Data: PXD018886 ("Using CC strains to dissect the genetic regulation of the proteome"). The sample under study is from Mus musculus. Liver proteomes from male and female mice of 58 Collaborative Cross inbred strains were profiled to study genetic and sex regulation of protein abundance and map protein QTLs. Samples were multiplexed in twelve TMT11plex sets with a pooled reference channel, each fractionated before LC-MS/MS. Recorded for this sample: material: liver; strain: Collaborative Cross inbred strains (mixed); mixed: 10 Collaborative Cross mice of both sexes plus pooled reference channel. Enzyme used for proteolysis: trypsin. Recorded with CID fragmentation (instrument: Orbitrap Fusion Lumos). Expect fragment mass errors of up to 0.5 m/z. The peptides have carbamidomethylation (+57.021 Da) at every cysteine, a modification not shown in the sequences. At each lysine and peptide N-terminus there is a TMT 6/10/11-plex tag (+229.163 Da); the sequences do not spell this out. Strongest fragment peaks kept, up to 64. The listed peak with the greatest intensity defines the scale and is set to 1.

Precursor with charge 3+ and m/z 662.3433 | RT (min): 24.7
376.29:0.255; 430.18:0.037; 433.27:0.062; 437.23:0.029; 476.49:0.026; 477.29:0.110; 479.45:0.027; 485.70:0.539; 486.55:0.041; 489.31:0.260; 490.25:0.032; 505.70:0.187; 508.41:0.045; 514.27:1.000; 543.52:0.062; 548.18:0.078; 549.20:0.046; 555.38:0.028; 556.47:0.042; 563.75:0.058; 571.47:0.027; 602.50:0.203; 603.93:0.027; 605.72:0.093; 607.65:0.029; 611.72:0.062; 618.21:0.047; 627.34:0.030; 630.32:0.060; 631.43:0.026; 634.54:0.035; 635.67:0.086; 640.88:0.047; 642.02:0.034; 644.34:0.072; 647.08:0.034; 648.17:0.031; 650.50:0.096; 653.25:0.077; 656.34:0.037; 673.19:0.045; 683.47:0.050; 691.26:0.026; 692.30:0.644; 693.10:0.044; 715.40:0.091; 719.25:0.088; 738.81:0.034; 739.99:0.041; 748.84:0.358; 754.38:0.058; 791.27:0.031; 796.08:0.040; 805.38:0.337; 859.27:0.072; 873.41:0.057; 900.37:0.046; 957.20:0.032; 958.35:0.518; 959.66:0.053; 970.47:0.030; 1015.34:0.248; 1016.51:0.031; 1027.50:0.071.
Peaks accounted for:
y1 376.29
y2 433.27
y3 548.18
y6 873.41
y7 970.47
y7^2+ 485.70
y8 1027.50
y8^2+ 514.27
y9^2+ 563.75
b4 673.19
b5 859.27
b6 958.35
b7 1015.34
b9^2+ 605.72
b11^2+ 719.25
b13^2+ 805.38
y7-NH3^2+ 477.29
b7 isotope 1016.51
Best hit: DVNDWVGPPNNN[Deamidated]GK (high, 95%)
Molecular formula: C81[13C]8H135N21[15N]2O28
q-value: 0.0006
Protein match: Alpha-amylase 1 (Amy1, P00687)
Position in protein: 368-381
Observed mass: 1984.008 Da